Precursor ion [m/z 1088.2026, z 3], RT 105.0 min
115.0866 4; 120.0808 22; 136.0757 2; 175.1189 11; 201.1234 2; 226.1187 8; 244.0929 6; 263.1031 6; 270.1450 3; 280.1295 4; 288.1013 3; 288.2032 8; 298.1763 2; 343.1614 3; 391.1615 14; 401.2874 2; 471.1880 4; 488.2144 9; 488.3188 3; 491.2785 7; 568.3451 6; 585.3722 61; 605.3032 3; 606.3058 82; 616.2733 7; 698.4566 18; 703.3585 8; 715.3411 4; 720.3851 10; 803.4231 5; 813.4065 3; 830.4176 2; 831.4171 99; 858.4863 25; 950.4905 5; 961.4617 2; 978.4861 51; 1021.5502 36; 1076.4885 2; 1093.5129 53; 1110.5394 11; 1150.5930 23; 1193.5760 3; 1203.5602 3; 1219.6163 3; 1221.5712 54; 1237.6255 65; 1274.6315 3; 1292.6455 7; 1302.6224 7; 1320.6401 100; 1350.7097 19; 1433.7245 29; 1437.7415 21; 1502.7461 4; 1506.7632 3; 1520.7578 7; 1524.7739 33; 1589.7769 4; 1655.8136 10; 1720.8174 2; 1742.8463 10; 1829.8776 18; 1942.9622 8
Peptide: [TMTpro]-GEDPQFDQVISSMSSLSEYC[Carbamidomethyl]LPSILR
Certainty: 0.99
Mods: a TMTpro tag on the N-terminus and carbamidomethylation on C20
Elemental formula: C135[13C]7H225N33[15N]2O48S2
Precursor mass error: +0.0 ppm
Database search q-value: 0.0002
Precursor neutral mass: 3261.586 Da
Order not shown by the fragments: G1-E2
Fragment assignments: 120.08 [imm. F], 136.08 [imm. Y], 175.12 [y1], 201.12 [IS internal], 226.12 [PQ internal], 244.09 [DQ internal], 263.10 [FD internal], 288.20 [y2], 298.18 [LPS internal], 343.16 [DQV internal], 391.16 [QFD internal], 401.29 [y3], 488.21 [DPQF internal], 488.32 [y4], 491.28 [b2], 568.35 [y5-NH3], 585.37 [y5], 606.31 [b3], 616.27 [PQFDQ internal], 698.46 [y6], 703.36 [b4], 715.34 [PQFDQV internal], 803.42 [a5], 813.41 [b5-H2O], 831.42 [b5], 858.49 [y7], 950.49 [a6], 961.46 [b6-NH3], 978.49 [b6], 1021.55 [y8], 1076.49 [b7-NH3], 1093.51 [b7], 1150.59 [y9], 1193.58 [a8], 1203.56 [b8-H2O], 1219.62 [y10-H2O], 1221.57 [b8], 1237.63 [y10], 1292.65 [a9], 1302.62 [b9-H2O], 1320.64 [b9], 1350.71 [y11], 1433.72 [b10], 1437.74 [y12], 1502.75 [b11-H2O], 1506.76 [y13-H2O], 1520.76 [b11], 1524.77 [y13], 1589.78 [b12-H2O], 1655.81 [y14], 1720.82 [b13-H2O], 1742.85 [y15], 1829.88 [y16], 1942.96 [y17]

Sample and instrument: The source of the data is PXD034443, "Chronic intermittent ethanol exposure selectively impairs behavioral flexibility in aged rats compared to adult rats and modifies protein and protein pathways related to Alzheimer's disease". The specimen is from Rattus norvegicus. Experimental condition: material: hippocampus; time: aged (70 weeks old at start); tmt mix: ethanol gavage and water gavage rats; fraction: 4. The protease used was trypsin. Note that the instrument was Q Exactive HF.